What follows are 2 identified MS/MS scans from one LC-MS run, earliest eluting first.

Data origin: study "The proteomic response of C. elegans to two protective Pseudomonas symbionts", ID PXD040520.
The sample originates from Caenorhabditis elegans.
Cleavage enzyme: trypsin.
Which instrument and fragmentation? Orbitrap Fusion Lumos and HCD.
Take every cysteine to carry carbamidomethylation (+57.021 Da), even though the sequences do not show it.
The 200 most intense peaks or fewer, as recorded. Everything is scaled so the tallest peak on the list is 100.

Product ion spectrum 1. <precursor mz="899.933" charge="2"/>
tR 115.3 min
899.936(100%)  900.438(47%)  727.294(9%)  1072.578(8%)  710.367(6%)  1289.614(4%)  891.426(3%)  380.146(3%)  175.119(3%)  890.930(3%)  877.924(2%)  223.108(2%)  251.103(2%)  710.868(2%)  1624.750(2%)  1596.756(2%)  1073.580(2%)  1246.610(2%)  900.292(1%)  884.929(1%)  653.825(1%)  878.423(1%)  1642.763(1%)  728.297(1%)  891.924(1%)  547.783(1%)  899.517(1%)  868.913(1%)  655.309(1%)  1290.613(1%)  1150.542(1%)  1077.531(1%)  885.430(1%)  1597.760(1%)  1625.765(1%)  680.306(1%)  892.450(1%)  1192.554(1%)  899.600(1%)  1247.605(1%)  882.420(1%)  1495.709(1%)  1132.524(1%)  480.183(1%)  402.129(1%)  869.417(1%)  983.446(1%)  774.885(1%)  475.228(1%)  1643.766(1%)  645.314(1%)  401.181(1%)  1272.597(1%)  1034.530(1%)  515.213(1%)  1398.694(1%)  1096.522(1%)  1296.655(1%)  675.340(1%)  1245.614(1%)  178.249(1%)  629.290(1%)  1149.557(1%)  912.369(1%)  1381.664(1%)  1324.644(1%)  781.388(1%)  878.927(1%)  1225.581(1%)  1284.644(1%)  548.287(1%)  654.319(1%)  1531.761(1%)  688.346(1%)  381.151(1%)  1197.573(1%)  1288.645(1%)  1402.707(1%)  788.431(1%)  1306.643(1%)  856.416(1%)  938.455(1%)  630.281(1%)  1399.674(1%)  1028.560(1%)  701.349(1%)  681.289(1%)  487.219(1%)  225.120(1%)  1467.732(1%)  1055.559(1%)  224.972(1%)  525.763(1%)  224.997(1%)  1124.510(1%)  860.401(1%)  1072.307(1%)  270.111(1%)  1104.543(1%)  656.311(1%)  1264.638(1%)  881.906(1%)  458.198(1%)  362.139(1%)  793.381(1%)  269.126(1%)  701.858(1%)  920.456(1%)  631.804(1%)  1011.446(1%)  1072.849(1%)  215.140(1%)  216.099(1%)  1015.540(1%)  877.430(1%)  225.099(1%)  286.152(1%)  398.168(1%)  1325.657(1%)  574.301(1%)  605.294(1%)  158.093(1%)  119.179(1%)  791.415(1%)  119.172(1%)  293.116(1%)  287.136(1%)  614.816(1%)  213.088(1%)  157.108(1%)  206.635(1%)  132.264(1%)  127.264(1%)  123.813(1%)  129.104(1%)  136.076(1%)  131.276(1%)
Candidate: SYELPDGQVITVGNER + a sodium ion in place of a proton (+21.982 Da) (site open) [very likely]
Measured neutral mass: 1797.851 Da
Fragment assignments:
* 175.119 = y1
* 475.228 = y4
* 574.301 = y5
* 675.340 = y6
* 788.431 = y7
* 1015.540 = y9
* 1072.578 = y10
* 1284.644 = y12
* 774.885 = y14(2+)
* 856.416 = y15(2+)
* 251.103 = b2
* 402.129 = b3
* 515.213 = b4
* 727.294 = b6
* 912.369 = b8
* 1011.446 = b9
* 1124.510 = b10
* 1225.581 = b11
* 1324.644 = b12
* 1381.664 = b13
* 1495.709 = b14
* 1624.750 = b15
* 157.108 = y1-18
* 158.093 = y1-17
* 286.152 = y2-18
* 287.136 = y2-17
* 401.181 = y3-17
* 458.198 = y4-17
* 1055.559 = y10-17
* 1531.761 = y14-17
* 1306.643 = b12-18
* 223.108 = a2
* 487.219 = a4
* 983.446 = a9
* 1197.573 = a11
* 1296.655 = a12
* 1596.756 = a15
* 890.930 = p-18(2+)
* 899.936 = p(2+)
* 213.088 = PD internal
* 215.140 = IT internal
* 270.111 = PDG internal
* 398.168 = PDGQ internal
* 136.076 = imm. Y
* 728.297 = b6 13C
* 891.426 = p-18(2+) 13C
* 891.924 = p-18(2+) 13C2
* 900.438 = p(2+) 13C
* 1073.580 = y10 13C
* 1325.657 = b12 13C
* 1597.760 = a15 13C
* 1625.765 = b15 13C

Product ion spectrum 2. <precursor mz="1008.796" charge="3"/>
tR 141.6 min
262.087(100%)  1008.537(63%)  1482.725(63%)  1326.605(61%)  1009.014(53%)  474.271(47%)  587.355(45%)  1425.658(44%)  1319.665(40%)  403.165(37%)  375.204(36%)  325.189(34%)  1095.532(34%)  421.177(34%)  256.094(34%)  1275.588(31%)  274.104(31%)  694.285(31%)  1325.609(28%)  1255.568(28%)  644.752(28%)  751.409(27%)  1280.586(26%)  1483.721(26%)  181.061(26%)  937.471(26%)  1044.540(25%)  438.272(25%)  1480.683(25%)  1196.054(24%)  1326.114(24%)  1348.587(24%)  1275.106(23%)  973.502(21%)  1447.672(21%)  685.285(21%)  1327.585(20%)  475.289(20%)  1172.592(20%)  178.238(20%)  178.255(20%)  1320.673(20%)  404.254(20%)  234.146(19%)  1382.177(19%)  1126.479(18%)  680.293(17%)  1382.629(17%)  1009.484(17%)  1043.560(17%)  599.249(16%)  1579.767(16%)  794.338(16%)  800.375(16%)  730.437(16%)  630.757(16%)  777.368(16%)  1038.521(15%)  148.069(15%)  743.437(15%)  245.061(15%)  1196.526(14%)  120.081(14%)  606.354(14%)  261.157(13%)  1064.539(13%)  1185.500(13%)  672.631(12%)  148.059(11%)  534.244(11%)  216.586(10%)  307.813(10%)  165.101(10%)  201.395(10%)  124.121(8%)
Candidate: NM(ox)ITGTSQADCAVLVVACGTGEFEAGISK with a sodium ion in place of a proton (+21.982 Da) (unlocalised) [very likely]
Measured neutral mass: 3023.366 Da
Fragment assignments:
* 234.146 = y2
* 404.254 = y4
* 475.289 = y5
* 751.409 = y7
* 937.471 = y9
* 1038.521 = y10
* 1095.532 = y11
* 1255.568 = y12
* 1326.605 = y13
* 1425.658 = y14
* 1196.054 = y23(2+)
* 1275.106 = y25(2+)
* 1325.609 = y26(2+)
* 1382.177 = y27(2+)
* 262.087 = b2
* 245.061 = b2-17
* 120.081 = imm. F
* 1326.114 = y26(2+) 13C